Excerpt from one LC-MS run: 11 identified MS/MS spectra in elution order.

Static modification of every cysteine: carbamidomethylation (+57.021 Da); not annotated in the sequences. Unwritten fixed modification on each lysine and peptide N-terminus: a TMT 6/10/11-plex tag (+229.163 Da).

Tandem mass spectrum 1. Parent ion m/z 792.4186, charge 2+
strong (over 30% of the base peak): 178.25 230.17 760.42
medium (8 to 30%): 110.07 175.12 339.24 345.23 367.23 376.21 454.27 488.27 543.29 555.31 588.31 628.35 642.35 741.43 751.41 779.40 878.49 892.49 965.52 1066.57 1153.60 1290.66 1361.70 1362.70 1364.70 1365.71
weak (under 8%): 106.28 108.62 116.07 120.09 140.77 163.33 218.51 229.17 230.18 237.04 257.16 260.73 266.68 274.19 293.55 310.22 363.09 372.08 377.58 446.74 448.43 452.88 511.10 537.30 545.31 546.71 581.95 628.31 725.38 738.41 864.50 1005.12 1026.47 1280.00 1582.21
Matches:
- HSTSHLM[Oxidation]AEAVR (almost certain)
Chemical formula: C63[13C]4H111N20[15N]O21S
Calculated monoisotopic mass: 1582.8089 Da
Precursor error: +8.7 ppm
Taxon: Desulfitobacterium hafniense
Marked peaks: prec-CH4SO²⁺ at 760.42, cleaved tag at 230.17, a5 at 751.41, y11-CH4SO at 1153.60, b5 at 779.40, y1 at 175.12, b1 at 367.23, a1 at 339.24, y10-CH4SO at 1066.57, b4 at 642.35, y9-CH4SO at 965.52, y3 at 345.23, b2 at 454.27, imm. H at 110.07, b6 at 892.49, y6-CH4SO at 628.35, y8-CH4SO at 878.49, b3 at 555.31, y7-CH4SO at 741.43, y5 at 545.31, y2-NH3 at 257.16, a6 at 864.50, b3-H2O at 537.30, b6²⁺ at 446.74, y2 at 274.19

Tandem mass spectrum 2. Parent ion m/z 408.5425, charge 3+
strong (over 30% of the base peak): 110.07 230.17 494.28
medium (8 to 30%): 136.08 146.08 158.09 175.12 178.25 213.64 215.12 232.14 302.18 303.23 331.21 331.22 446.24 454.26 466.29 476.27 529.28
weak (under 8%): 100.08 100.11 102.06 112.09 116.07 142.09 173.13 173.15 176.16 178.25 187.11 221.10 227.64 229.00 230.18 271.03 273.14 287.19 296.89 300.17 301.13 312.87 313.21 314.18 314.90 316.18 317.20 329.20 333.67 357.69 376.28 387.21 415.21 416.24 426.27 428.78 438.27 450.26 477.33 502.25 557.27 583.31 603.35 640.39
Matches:
- TYHM[Oxidation]DVGR (almost certain)
Chemical formula: C49[13C]4H83N14[15N]O16S
Calculated monoisotopic mass: 1222.5967 Da
Precursor error: +7.3 ppm
Taxon: Desulfitobacterium hafniense
Marked peaks: imm. H at 110.07, b2 at 494.28, cleaved tag at 230.17, y3 at 331.21, y5-CH4SO at 529.28, b1 at 331.22, a2 at 466.29, y4 at 446.24, imm. Y at 136.08, y1 at 175.12, y1-NH3 at 158.09, y2-NH3 at 215.12, b2-H2O at 476.27, a1 at 303.23, y2 at 232.14, y3-NH3 at 314.18, b3²⁺ at 316.18, imm. R-NH3 at 112.09, internal YH at 301.13, internal YH-CO at 273.14, a3 at 603.35, prec-CH4SO³⁺ at 387.21

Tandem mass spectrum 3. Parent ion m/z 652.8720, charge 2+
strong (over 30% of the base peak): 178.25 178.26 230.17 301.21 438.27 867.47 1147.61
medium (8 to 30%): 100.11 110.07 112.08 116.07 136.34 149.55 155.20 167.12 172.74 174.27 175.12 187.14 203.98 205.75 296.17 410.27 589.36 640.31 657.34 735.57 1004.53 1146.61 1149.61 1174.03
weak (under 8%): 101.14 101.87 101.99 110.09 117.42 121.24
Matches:
- AHPIPGEQAR (highly likely)
Chemical formula: C54[13C]4H94N17[15N]O16
Calculated monoisotopic mass: 1303.7200 Da
Precursor error: +7.3 ppm
Taxon: Desulfitobacterium hafniense
Marked peaks: y8 at 867.47, b1 at 301.21, b2 at 438.27, cleaved tag at 230.17, y6 at 657.34, y6-NH3 at 640.31, y9 at 1004.53, a2 at 410.27, imm. H at 110.07, y1 at 175.12

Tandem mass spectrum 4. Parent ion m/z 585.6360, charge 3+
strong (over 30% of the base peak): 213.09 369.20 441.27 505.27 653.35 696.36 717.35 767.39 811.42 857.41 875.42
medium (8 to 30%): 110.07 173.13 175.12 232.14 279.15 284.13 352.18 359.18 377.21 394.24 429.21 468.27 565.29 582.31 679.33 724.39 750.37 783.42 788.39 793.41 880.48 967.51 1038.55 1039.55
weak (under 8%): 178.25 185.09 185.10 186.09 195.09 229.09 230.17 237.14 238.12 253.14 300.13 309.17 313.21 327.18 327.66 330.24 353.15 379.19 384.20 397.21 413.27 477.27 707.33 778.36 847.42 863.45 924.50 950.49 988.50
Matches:
- M[Oxidation]QPDASIANNVHGR (almost certain)
Chemical formula: C69[13C]4H120N23[15N]O24S
Calculated monoisotopic mass: 1753.8733 Da
Precursor error: +7.4 ppm
Taxon: Desulfitobacterium hafniense
Marked peaks: y7 at 767.39, b2 at 505.27, b6 at 875.42, y6 at 696.36, b4 at 717.35, b6-H2O at 857.41, y3 at 369.20, b4-CH4SO at 653.35, b6-CH4SO at 811.42, internal PD at 213.09, b2-CH4SO at 441.27, y2 at 232.14, b5 at 788.39, b1 at 377.21, y5 at 582.31, y7-NH3 at 750.37, y4 at 468.27, y9 at 967.51, y3-NH3 at 352.18, y8 at 880.48, b5-CH4SO at 724.39, imm. H at 110.07, y1 at 175.12, y6-NH3 at 679.33, internal PDA at 284.13, y10 isotope at 1039.55, y5-NH3 at 565.29, y10 at 1038.55, cleaved tag at 230.17, a2 at 477.27, internal HG at 195.09, internal AN at 186.09, a6 at 847.42, internal ANN at 300.13, internal NN at 229.09, y3²⁺ at 185.10, b7-CH4SO at 924.50, b7 at 988.50, y9-NH3 at 950.49, y8-NH3 at 863.45, y7²⁺ at 384.20, internal VH at 237.14, internal PD-CO at 185.09

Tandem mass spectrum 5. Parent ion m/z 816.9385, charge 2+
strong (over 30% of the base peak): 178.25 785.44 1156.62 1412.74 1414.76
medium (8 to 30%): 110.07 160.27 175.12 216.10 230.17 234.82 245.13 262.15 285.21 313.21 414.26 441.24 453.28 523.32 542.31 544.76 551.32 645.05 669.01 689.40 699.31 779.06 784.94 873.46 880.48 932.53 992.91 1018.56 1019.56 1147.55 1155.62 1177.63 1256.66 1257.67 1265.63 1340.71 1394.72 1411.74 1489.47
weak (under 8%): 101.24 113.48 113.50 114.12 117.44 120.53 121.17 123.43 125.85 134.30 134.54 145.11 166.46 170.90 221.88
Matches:
- M[Oxidation]THSLEVSQISR (highly likely)
Chemical formula: C65[13C]4H118N19[15N]O23S
Calculated monoisotopic mass: 1631.8504 Da
Precursor error: +7.4 ppm
Taxon: Desulfitobacterium hafniense
Marked peaks: y1 at 175.12, cleaved tag at 230.17, y10 at 1155.62, b2-CH4SO at 414.26, y6 at 689.40, y9 at 1018.56, prec-CH4SO²⁺ at 784.94, b6-CH4SO at 880.48, imm. H at 110.07, y2 at 262.15, y11 at 1256.66, b3-CH4SO at 551.32, y2-NH3 at 245.13

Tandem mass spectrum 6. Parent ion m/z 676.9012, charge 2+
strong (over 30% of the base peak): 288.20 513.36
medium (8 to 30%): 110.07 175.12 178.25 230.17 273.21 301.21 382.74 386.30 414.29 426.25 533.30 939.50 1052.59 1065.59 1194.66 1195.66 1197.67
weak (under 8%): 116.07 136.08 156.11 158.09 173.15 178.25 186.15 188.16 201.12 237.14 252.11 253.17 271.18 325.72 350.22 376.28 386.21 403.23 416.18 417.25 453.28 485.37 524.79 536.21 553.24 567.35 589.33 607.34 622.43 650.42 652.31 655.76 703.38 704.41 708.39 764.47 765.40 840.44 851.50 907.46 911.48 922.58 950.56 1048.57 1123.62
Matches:
- AIVHNSVDIR (almost certain)
Chemical formula: C56[13C]4H102N17[15N]O17
Calculated monoisotopic mass: 1351.7775 Da
Precursor error: +7.7 ppm
Taxon: Desulfitobacterium hafniense
Marked peaks: y2 at 288.20, b3 at 513.36, b1 at 301.21, b2 at 414.29, y1 at 175.12, cleaved tag at 230.17, b8 at 1065.59, imm. H at 110.07, y8 at 939.50, a1 at 273.21, b6²⁺ at 426.25, a2 at 386.30, b5²⁺ at 382.74, b8²⁺ at 533.30, y9 at 1052.59, y7 at 840.44, b4 at 650.42, y2-NH3 at 271.18, b6-H2O²⁺ at 417.25, y6 at 703.38, internal HN at 252.11, b5 at 764.47, internal VH at 237.14, a4 at 622.43, y1-NH3 at 158.09, internal NSVD at 416.18, a3 at 485.37, b7 at 950.56, b6 at 851.50, y5 at 589.33, y3-NH3 at 386.21, b8-NH3 at 1048.57, internal IVH at 350.22, y3 at 403.23, b8-NH3²⁺ at 524.79

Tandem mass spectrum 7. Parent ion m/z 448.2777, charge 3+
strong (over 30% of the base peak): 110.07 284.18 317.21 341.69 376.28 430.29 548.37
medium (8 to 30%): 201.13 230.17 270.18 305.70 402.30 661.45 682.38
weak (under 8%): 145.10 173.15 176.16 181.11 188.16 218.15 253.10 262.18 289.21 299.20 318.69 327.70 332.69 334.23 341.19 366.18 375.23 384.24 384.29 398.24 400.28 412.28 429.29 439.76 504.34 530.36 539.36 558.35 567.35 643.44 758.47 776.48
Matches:
- SLHDLTAK (almost certain)
Chemical formula: C54[13C]8H105N13[15N]2O17
Calculated monoisotopic mass: 1341.8022 Da
Precursor error: +6.7 ppm
Taxon: Desulfitobacterium hafniense
Marked peaks: b4²⁺ at 341.69, b2 at 430.29, imm. H at 110.07, b3²⁺ at 284.18, y3 at 548.37, b1 at 317.21, y1 at 376.28, cleaved tag at 230.17, a2 at 402.30, b4 at 682.38, y4 at 661.45, internal HD at 253.10, b3 at 567.35, y5 at 776.48, b2-H2O at 412.28, a1 at 289.21, a3 at 539.36, b6-H2O²⁺ at 439.76, b4-H2O²⁺ at 332.69, y3-H2O at 530.36, b5²⁺ at 398.24, y4-H2O at 643.44, internal LHD at 366.18, y5-H2O at 758.47

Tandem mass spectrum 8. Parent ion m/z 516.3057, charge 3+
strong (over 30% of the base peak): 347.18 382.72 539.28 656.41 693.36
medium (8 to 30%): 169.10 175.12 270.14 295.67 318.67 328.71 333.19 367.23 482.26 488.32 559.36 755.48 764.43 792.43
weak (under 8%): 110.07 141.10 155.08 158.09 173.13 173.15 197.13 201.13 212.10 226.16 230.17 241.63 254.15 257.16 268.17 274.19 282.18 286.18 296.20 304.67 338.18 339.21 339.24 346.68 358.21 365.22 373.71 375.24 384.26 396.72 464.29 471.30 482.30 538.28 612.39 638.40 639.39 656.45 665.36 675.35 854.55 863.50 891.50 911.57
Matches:
- HDGPGVVPALTVR (almost certain)
Chemical formula: C66[13C]4H116N19[15N]O19
Calculated monoisotopic mass: 1545.8830 Da
Precursor error: +7.9 ppm
Taxon: Desulfitobacterium hafniense
Marked peaks: y6 at 656.41, b5²⁺ at 347.18, b5 at 693.36, b3 at 539.28, y5 at 559.36, a6 at 764.43, b6 at 792.43, b2 at 482.26, y4 at 488.32, b3²⁺ at 270.14, internal PA at 169.10, y1 at 175.12, y6²⁺ at 328.71, b4²⁺ at 318.67, b1 at 367.23, y7 at 755.48, internal PA-CO at 141.10, internal PAL at 282.18, b6²⁺ at 396.72, y3 at 375.24, cleaved tag at 230.17, a5 at 665.36, y6-NH3 at 639.39, b5-H2O²⁺ at 338.18, y3-NH3 at 358.21, b7 at 891.50, y2-NH3 at 257.16, b5-H2O at 675.35, y9 at 911.57, y6-H2O at 638.40, b2²⁺ at 241.63, internal GP at 155.08, internal TV at 201.13, y2 at 274.19, internal TV-CO at 173.13, a1 at 339.24, y1-NH3 at 158.09, a7 at 863.50, y4-NH3 at 471.30, internal GPG at 212.10, internal VPA at 268.17, y8 at 854.55, internal PGV at 254.15, imm. H at 110.07, internal PALTV at 482.30, internal VP at 197.13, internal VVP at 296.20, internal ALT at 286.18

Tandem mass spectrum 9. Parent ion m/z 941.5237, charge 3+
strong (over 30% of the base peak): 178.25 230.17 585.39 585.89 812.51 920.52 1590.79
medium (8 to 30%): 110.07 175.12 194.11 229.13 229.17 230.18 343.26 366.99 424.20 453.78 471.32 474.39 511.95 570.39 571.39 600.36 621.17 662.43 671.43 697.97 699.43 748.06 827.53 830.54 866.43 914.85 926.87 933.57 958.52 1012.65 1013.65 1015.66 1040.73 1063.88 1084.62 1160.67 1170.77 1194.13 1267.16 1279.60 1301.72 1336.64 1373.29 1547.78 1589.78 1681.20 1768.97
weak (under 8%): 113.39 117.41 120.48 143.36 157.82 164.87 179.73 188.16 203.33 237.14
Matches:
- LQEVLKPGVGSGNGVGM[Oxidation]ANVHER (highly likely)
Chemical formula: C115[13C]8H206N34[15N]2O37S
Calculated monoisotopic mass: 2821.5274 Da
Precursor error: +7.7 ppm
Taxon: Desulfitobacterium hafniense
Marked peaks: cleaved tag at 230.17, b5 at 812.51, b6²⁺ isotope at 585.89, b6²⁺ at 585.39, b4 at 699.43, b3 at 600.36, y1 at 175.12, b1 at 343.26, b2 at 471.32, y14-CH4SO at 1336.64, y17-CH4SO at 1589.78, imm. H at 110.07, a4 at 671.43, y3-NH3 at 424.20, b8²⁺ at 662.43

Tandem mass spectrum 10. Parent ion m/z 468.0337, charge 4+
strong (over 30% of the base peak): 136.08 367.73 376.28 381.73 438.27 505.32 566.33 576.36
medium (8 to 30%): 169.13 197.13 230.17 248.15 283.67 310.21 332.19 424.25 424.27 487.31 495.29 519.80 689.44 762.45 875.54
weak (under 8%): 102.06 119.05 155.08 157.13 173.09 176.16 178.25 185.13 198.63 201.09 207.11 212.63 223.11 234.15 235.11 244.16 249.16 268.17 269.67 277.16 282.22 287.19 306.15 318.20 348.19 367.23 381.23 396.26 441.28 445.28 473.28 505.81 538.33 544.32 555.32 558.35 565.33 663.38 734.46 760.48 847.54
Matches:
- GHAAPVLYAALAEK (almost certain)
Chemical formula: C81[13C]8H143N19[15N]2O22
Calculated monoisotopic mass: 1868.0926 Da
Precursor error: +7.0 ppm
Taxon: Desulfitobacterium hafniense
Marked peaks: b4 at 566.33, b6²⁺ at 381.73, y3 at 576.36, b7²⁺ at 438.27, y2 at 505.32, y1 at 376.28, imm. Y at 136.08, b4²⁺ at 283.67, b5²⁺ at 332.19, b7 at 875.54, b6 at 762.45, internal PV-CO at 169.13, b3 at 495.29, b8²⁺ at 519.80, cleaved tag at 230.17, b2 at 424.25, internal PV at 197.13, internal PVL at 310.21, y4 at 689.44, b3²⁺ at 248.15, y2-H2O at 487.31, internal AL-CO at 157.13, b9²⁺ at 555.32, a4 at 538.33, internal AE-CO at 173.09, a6 at 734.46, y2-H2O²⁺ at 244.16, internal YA at 235.11, b2²⁺ at 212.63, y5 at 760.48, internal AL at 185.13, a2 at 396.26, internal YA-CO at 207.11, internal LY at 277.16, internal LY-CO at 249.16, y3-H2O at 558.35, a7 at 847.54, b1 at 287.19, internal AE at 201.09, imm. E at 102.06, internal LYA at 348.19, internal PVLY at 473.28, b5 at 663.38, internal PVLYA at 544.32, internal YAA at 306.15, internal APV at 268.17

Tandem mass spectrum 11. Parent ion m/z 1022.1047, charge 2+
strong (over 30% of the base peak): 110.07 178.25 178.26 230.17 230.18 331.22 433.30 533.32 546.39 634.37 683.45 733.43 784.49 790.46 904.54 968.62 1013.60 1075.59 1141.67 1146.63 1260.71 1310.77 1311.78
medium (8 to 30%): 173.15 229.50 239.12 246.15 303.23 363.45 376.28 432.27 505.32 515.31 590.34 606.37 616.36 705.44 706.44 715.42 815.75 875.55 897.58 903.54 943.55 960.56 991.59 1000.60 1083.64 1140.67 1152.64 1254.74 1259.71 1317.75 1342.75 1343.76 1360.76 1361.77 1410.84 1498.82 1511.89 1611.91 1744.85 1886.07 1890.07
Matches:
- TTTTVGLGDALTHLGK (almost certain)
Chemical formula: C84[13C]8H157N21[15N]2O28
Calculated monoisotopic mass: 2042.1777 Da
Precursor error: +8.4 ppm
Taxon: Desulfitobacterium hafniense
Marked peaks: y2 at 433.30, cleaved tag at 230.17, b4 at 634.37, y3 at 546.39, y4 at 683.45, b9 at 1075.59, y11 isotope at 1311.78, b10 at 1146.63, b6 at 790.46, y7 at 968.62, b5 at 733.43, prec-NH3²⁺ at 1013.60, y5 at 784.49, imm. H at 110.07, y11 at 1310.77, b3 at 533.32, b1 at 331.22, b7 at 903.54, b2 at 432.27, b12-H2O isotope at 1343.76, b12 isotope at 1361.77, b4-H2O at 616.36, y9 at 1140.67, a1 at 303.23, b8 at 960.56, a3 at 505.32, b11 at 1259.71, y6 at 897.58, b12-H2O at 1342.75, b12 at 1360.76, y8 at 1083.64, y1 at 376.28, b5-H2O at 715.42, a4 at 606.37, a7 at 875.55, a5 at 705.44, internal TH at 239.12, b3-H2O at 515.31

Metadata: Taxon: Desulfitobacterium hafniense DCB-2. Conditions of this sample: strain: DCB-2; material: cells; extract: OFF-Gel peptide fraction; fraction: 09. Proteins were proteolysed with trypsin. Spectra from Orbitrap Fusion Lumos, fragmentation method HCD.